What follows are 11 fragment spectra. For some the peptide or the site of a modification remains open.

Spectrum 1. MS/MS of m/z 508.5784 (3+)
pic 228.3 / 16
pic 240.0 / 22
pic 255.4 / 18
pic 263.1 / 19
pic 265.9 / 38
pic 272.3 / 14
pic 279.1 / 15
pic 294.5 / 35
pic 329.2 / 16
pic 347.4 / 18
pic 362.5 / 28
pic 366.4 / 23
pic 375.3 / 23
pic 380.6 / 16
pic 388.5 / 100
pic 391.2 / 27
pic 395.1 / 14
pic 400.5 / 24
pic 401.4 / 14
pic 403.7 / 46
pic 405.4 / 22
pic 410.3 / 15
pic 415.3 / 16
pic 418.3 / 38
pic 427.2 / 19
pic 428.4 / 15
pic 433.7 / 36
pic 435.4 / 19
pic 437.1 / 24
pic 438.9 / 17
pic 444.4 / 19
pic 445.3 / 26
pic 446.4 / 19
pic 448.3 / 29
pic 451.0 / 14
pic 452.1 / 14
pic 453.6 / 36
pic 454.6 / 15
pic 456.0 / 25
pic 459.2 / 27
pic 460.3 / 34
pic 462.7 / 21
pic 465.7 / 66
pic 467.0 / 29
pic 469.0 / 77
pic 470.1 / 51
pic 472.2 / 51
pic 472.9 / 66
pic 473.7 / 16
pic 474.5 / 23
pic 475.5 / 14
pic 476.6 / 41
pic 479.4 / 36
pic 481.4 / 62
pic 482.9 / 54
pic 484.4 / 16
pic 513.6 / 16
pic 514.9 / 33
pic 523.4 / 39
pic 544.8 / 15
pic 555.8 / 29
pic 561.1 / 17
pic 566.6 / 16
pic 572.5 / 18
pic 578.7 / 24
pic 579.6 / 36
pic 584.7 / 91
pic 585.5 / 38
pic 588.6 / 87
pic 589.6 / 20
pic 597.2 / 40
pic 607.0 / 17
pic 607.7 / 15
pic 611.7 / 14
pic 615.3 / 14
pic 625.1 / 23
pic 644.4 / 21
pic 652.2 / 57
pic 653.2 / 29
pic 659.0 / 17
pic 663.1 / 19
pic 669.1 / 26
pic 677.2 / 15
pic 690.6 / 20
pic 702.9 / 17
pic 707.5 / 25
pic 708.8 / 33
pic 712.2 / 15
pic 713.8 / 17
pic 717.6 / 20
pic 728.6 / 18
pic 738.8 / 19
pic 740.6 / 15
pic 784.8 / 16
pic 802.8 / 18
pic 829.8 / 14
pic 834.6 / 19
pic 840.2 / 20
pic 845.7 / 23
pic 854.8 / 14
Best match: none found

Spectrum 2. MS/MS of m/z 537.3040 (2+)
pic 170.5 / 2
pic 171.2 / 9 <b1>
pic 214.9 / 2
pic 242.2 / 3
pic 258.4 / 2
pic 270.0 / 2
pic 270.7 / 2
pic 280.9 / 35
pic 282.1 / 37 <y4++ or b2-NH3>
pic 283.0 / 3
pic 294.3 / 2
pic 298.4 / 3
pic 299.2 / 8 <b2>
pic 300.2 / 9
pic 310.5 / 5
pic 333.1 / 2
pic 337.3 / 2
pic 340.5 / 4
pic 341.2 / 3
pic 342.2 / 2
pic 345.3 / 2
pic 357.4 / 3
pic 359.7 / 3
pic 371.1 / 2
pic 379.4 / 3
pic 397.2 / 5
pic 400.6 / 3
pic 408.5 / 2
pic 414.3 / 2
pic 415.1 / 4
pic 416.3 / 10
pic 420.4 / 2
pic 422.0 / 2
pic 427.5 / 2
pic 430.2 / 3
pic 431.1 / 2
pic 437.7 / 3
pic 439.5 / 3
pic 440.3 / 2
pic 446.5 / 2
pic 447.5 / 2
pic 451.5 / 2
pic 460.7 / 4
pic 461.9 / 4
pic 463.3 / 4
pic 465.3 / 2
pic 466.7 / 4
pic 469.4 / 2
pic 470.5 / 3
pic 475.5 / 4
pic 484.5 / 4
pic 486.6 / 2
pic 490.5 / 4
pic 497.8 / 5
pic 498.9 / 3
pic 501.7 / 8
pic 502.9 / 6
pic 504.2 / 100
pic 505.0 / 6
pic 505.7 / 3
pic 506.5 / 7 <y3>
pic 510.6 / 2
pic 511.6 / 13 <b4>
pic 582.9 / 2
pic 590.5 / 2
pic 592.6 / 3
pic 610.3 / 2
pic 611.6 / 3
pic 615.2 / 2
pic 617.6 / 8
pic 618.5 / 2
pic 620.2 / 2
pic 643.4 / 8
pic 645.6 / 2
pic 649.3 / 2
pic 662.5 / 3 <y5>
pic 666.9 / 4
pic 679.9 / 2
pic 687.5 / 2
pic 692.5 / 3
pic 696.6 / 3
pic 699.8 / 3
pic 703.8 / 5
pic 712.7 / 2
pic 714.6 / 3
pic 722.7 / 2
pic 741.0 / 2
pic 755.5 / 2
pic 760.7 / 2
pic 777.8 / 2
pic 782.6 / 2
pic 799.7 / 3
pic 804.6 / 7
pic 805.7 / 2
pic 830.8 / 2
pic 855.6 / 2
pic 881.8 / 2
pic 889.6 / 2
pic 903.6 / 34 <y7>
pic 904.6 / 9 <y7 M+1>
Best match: [+42.0106]-KQLVGM[+15.9949]K[+42.0106]K[+42.0106] [0.50]; alternatively K[+42.0106]QLVGM[+15.9949]K[+42.0106]K[+42.0106] [0.45]
Positional isomers that this scan does not fully resolve.

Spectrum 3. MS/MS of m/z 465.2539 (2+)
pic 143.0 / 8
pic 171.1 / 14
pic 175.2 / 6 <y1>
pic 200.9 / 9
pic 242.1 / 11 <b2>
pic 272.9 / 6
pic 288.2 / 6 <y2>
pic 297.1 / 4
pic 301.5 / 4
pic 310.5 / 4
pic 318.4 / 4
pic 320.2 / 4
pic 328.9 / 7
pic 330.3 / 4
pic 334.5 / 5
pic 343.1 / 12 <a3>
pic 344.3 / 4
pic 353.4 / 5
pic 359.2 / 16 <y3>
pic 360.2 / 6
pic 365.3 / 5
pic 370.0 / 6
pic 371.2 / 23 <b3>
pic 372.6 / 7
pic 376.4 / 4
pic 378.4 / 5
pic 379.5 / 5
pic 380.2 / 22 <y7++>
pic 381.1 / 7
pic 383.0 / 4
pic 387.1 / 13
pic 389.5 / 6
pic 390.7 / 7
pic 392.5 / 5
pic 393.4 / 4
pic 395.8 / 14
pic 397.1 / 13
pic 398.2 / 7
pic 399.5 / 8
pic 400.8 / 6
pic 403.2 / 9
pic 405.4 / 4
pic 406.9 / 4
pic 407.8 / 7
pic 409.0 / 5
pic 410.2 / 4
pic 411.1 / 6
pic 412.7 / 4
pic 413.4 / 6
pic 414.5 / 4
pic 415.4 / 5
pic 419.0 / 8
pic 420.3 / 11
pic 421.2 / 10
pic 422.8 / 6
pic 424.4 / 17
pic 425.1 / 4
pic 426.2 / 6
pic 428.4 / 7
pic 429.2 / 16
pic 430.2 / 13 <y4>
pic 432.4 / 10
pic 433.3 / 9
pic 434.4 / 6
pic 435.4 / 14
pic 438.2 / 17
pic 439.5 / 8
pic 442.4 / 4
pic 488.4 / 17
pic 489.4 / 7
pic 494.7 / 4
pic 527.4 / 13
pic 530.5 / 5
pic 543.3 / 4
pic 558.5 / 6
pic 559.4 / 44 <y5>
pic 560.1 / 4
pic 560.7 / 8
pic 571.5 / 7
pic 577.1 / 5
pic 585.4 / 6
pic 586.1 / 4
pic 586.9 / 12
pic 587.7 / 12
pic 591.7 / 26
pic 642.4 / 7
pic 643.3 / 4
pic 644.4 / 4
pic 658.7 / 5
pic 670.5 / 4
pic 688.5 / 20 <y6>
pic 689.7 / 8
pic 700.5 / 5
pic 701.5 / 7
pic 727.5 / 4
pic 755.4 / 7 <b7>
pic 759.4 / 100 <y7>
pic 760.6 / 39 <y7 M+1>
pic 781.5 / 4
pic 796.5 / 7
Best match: K[+42.0106]AEEAAIR [0.70]; alternatively [+42.0106]-KAEEAAIR [0.30]
Positional isomers that this scan does not fully resolve.

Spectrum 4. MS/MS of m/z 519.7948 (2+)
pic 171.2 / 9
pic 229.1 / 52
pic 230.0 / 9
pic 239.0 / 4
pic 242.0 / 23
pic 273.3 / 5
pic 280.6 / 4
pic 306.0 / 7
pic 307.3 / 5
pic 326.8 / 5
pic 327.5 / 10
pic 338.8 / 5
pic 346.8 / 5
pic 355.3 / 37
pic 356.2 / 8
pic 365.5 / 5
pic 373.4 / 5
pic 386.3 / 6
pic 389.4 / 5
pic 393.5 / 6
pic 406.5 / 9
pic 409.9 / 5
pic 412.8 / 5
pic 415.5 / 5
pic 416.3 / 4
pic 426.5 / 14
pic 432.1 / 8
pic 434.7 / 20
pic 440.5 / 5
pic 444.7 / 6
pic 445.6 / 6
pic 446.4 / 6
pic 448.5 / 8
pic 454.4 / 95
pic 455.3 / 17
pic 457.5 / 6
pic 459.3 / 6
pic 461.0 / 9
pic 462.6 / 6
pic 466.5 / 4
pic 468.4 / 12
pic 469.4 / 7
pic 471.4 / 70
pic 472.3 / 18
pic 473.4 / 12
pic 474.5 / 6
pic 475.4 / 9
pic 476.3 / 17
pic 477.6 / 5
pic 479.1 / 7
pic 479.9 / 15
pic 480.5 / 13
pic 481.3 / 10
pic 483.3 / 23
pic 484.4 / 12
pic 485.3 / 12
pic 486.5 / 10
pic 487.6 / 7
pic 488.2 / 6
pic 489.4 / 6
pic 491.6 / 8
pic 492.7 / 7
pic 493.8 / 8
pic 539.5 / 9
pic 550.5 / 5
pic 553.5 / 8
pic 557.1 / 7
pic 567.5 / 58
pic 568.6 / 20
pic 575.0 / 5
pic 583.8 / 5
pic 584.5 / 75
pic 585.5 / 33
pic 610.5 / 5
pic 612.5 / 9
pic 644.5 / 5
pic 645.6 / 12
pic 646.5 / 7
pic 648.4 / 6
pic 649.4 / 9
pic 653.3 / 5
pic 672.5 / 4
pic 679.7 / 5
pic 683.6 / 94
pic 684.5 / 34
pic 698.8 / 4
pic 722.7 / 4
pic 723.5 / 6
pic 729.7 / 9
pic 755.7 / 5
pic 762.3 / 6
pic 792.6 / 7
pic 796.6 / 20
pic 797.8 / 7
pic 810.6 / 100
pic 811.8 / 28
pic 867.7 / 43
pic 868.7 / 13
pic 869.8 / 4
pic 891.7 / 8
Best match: unidentified

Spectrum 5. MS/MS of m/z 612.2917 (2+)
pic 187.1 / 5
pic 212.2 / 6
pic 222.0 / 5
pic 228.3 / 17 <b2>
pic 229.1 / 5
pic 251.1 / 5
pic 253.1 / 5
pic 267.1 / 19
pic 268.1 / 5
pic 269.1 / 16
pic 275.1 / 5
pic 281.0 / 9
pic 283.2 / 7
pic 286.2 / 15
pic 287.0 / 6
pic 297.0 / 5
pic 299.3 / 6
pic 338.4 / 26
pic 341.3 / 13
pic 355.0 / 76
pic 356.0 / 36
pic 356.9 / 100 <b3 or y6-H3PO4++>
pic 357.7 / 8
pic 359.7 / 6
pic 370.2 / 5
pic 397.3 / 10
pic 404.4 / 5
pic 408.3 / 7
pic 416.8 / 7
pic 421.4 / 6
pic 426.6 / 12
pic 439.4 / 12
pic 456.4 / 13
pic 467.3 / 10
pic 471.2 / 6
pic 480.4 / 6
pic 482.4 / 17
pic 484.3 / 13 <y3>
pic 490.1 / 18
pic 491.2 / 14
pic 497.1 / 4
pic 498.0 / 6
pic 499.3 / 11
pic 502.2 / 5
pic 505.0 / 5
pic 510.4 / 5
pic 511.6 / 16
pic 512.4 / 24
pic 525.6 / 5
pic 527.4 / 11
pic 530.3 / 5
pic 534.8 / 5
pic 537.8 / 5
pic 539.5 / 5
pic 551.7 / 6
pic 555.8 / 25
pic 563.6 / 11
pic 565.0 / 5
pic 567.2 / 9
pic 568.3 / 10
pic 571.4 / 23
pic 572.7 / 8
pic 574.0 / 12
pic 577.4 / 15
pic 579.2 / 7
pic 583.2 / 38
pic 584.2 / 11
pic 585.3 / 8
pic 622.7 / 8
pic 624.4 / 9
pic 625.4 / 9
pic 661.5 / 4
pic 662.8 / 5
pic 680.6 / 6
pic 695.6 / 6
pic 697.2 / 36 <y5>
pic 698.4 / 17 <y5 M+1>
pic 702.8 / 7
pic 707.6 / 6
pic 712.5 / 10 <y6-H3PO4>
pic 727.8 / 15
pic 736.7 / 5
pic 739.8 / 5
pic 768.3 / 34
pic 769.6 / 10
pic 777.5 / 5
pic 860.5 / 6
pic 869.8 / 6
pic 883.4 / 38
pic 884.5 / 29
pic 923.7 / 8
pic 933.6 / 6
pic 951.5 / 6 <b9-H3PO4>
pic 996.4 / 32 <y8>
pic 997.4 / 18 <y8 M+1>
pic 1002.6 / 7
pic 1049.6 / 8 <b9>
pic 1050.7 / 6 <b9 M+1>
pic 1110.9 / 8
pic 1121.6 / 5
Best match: GK[+42.0106]EGLVNQT[+79.9663]R [0.55]; alternatively [+42.0106]-GKEGLVNQT[+79.9663]R [0.40]
Positional isomers that this scan does not fully resolve.

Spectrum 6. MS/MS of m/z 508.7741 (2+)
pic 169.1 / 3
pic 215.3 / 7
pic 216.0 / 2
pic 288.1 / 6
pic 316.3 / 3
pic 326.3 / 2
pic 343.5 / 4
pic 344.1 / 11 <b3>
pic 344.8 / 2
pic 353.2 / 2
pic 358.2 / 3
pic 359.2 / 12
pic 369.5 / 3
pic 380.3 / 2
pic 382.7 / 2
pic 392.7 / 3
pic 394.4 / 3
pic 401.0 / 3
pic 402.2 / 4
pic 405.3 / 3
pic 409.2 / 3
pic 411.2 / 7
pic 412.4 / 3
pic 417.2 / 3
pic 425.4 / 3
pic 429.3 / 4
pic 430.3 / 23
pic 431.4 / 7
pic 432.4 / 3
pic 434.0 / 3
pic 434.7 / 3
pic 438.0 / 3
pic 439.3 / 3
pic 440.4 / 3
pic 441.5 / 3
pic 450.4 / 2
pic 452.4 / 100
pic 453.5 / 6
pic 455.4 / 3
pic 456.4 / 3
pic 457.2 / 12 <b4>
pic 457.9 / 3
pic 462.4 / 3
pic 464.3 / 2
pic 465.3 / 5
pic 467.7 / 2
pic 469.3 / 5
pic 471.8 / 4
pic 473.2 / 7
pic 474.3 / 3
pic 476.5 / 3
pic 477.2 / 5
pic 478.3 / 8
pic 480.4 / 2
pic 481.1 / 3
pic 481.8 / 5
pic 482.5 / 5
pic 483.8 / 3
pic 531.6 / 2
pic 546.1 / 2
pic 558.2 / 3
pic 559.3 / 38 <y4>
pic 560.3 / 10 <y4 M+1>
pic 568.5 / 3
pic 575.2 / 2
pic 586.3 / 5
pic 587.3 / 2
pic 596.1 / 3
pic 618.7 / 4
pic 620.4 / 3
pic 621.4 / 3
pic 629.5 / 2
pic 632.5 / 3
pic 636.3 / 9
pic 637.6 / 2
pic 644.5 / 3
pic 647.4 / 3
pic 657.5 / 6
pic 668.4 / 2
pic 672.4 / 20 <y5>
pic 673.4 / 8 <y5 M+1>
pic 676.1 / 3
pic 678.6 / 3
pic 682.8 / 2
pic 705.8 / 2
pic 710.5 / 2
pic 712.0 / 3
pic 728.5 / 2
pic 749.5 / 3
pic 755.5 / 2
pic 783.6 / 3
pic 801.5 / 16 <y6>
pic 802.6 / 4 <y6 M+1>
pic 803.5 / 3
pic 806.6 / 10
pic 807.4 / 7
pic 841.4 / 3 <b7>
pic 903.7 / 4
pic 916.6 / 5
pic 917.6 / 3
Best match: VDELVK[+42.0106]DR via the M+1 peak [0.98]
Formula: C43H74N12O16; Matched intensity: 21%

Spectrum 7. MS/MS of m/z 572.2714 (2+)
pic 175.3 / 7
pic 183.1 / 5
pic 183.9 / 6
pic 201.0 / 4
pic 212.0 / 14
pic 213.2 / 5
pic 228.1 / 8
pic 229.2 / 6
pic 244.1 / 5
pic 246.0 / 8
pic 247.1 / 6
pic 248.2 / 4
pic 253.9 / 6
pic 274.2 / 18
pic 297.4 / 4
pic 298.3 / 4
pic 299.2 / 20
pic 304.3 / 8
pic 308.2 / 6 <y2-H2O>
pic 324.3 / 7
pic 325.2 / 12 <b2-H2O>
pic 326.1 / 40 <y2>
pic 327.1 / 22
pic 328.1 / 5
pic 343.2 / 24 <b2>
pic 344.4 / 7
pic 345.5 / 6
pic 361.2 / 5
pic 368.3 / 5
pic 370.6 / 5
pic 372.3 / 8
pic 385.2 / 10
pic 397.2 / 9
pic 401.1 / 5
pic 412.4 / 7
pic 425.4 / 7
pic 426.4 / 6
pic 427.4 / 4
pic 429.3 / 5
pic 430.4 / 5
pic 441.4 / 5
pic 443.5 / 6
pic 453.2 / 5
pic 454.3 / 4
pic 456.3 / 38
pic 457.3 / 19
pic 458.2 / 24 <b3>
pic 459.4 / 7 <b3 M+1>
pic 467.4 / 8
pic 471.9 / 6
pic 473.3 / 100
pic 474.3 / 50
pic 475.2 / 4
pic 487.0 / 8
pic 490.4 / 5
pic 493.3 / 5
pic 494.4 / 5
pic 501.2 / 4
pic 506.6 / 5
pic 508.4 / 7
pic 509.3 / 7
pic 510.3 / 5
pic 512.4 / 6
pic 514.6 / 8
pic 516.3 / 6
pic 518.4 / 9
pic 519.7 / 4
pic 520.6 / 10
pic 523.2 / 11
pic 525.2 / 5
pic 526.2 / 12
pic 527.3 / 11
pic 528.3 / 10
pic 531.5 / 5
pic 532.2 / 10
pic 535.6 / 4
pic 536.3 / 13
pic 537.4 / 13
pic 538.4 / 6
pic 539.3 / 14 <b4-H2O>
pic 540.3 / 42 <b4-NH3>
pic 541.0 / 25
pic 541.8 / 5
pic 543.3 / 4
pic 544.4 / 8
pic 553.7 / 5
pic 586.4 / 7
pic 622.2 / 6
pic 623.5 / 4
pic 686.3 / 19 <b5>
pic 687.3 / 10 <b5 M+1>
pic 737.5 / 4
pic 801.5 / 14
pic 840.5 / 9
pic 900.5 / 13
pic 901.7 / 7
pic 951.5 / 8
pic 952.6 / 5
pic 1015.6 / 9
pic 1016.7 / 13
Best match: WRDVEMHK[+42.0106] via the M+1 peak [0.98]
Formula: C50H75N15O14S; Matched intensity: 19%

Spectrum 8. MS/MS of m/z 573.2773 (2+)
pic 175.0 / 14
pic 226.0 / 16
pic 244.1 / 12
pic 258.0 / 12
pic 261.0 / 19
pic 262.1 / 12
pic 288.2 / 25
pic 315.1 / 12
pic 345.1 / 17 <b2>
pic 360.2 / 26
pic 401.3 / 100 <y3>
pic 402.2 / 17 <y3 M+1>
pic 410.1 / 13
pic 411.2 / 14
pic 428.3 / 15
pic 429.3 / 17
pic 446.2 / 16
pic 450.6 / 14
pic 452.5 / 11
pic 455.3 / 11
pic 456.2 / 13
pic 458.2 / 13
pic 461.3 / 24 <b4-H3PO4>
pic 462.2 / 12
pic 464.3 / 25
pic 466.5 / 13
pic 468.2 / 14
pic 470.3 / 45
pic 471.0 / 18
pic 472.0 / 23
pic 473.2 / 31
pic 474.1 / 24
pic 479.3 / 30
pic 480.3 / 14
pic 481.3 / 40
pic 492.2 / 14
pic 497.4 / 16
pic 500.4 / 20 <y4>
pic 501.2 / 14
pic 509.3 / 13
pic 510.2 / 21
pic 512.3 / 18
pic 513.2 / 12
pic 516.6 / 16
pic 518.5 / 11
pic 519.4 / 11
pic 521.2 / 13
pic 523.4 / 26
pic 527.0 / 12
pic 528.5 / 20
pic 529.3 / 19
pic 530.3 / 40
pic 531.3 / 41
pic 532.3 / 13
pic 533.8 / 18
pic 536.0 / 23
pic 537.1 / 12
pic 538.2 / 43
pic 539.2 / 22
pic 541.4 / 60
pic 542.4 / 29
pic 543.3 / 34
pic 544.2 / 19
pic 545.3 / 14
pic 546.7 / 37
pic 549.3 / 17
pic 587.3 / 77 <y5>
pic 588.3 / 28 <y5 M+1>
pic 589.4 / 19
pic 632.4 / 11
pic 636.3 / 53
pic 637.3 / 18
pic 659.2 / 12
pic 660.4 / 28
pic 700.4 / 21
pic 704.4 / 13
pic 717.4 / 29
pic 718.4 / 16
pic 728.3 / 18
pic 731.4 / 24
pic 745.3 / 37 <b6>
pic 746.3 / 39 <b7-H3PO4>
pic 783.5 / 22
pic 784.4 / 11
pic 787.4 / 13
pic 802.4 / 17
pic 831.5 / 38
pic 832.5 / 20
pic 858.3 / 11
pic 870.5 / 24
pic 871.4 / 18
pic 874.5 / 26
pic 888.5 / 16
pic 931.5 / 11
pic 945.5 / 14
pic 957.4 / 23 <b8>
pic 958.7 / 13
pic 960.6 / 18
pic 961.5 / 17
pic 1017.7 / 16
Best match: YT[+79.9663]VDSVVLK[+42.0106] [0.98]
Formula: C49H81N10O19P; Mass error: -1.4 ppm; Matched intensity: 18%

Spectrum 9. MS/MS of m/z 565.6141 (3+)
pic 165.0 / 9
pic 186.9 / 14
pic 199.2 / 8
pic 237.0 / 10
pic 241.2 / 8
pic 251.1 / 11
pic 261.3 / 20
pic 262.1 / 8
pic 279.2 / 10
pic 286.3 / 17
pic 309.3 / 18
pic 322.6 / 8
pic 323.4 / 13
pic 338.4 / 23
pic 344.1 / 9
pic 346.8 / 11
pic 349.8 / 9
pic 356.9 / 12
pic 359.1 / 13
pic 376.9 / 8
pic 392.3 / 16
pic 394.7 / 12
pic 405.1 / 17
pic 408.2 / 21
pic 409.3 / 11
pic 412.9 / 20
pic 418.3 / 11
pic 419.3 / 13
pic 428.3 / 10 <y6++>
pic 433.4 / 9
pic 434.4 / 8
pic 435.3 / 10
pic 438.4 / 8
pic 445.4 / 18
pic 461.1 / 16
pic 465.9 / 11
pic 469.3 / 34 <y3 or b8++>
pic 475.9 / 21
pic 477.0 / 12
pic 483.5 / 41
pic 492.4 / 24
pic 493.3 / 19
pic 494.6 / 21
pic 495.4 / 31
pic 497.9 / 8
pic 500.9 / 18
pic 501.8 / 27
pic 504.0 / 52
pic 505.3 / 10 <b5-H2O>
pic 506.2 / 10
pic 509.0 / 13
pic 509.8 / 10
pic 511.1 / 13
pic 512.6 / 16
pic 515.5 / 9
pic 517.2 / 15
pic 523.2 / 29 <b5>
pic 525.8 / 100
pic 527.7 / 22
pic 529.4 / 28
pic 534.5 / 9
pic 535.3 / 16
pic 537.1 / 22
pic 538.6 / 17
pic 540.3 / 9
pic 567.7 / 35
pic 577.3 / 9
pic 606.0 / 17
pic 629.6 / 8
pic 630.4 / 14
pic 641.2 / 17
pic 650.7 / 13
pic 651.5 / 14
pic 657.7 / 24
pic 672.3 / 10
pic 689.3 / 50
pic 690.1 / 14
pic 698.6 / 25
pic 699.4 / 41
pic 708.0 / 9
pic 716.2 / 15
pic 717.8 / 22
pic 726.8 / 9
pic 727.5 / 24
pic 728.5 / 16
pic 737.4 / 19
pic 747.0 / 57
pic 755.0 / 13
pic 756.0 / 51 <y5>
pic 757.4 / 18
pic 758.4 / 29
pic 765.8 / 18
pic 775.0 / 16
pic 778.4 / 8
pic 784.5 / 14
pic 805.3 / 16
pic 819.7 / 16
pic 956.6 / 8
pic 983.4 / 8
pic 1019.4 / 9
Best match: THVKGWEVMRS[+79.9663]LK[+42.0106] via the M+2 peak [0.90]; alternatively T[+79.9663]HVKGWEVMRSLK[+42.0106] via the M+2 peak [0.05]
Positional isomers that this scan does not fully resolve.
Formula: C72H118N21O22PS; Matched intensity: 7%

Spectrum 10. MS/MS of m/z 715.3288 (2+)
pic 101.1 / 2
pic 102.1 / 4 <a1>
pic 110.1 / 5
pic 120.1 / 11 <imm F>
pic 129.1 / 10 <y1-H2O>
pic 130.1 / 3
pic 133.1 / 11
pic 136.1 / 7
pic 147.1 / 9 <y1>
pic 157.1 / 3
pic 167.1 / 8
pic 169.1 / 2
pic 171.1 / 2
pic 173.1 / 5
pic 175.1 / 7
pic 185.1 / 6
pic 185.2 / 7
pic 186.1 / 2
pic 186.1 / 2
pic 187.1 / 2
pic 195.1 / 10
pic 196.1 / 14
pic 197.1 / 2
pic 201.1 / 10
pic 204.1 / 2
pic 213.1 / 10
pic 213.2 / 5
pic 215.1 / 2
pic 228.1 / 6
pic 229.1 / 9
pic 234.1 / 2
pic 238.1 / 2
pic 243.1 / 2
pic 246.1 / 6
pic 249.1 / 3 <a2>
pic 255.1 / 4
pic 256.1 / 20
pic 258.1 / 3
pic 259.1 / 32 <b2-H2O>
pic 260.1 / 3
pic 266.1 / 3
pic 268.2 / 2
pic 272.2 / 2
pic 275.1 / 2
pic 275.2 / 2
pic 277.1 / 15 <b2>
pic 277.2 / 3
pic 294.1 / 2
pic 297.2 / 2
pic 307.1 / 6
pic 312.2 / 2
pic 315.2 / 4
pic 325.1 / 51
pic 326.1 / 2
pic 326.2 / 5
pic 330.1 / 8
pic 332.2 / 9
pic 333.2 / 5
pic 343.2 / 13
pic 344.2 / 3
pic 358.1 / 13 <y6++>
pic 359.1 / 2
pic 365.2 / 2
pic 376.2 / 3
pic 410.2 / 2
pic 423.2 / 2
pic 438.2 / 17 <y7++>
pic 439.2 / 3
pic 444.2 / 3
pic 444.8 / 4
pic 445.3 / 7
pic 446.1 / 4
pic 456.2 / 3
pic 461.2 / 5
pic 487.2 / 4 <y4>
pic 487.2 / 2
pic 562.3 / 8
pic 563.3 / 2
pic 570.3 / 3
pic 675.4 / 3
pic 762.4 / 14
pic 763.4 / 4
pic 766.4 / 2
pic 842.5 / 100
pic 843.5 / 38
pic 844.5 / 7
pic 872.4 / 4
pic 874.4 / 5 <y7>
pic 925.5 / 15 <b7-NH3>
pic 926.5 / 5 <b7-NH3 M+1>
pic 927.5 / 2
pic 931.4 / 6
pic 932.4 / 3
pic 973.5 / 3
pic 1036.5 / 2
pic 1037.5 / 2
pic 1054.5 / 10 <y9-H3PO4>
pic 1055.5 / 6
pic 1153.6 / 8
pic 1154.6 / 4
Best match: EFPT[+79.9663]C[+57.0215]QVLNLK via the M+1 peak [0.95]
Formula: C60H98N15O21PS; Matched intensity: 21%

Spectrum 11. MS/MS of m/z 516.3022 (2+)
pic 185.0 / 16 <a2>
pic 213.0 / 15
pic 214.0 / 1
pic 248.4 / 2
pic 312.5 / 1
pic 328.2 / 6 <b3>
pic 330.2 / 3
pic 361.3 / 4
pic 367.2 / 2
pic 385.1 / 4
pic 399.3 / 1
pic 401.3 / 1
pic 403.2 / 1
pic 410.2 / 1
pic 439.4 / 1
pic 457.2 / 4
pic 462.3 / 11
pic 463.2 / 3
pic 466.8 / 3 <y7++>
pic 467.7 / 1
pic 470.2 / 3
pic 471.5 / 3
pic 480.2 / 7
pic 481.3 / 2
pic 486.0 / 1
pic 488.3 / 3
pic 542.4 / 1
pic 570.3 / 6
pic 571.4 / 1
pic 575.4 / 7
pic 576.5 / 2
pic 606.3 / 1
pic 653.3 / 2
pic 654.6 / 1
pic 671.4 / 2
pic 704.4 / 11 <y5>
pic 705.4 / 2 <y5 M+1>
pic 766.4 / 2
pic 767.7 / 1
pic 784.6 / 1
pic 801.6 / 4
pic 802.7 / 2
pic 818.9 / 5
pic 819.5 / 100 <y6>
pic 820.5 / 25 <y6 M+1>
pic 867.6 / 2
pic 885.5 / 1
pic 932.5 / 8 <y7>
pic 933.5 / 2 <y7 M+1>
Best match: VLDRM[+15.9949]K[+42.0106]LV [0.98]
Formula: C45H82N12O13S; Mass error: +5.2 ppm; Matched intensity: 59%

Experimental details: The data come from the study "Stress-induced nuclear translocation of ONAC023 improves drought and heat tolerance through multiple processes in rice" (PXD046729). Taxon: Oryza sativa. The study asks how the rice NAC transcription factor ONAC023 is moved into the nucleus under drought and heat stress. Anti-FLAG immunoprecipitation followed by mass spectrometry was done on seedlings of a line overexpressing FLAG-tagged ONAC023 and on wild-type seedlings, after drought or heat stress, in two repeats, to find interacting proteins. Which instrument? LTQ Orbitrap Velos. Fragment m/z values are accurate only to about 0.5.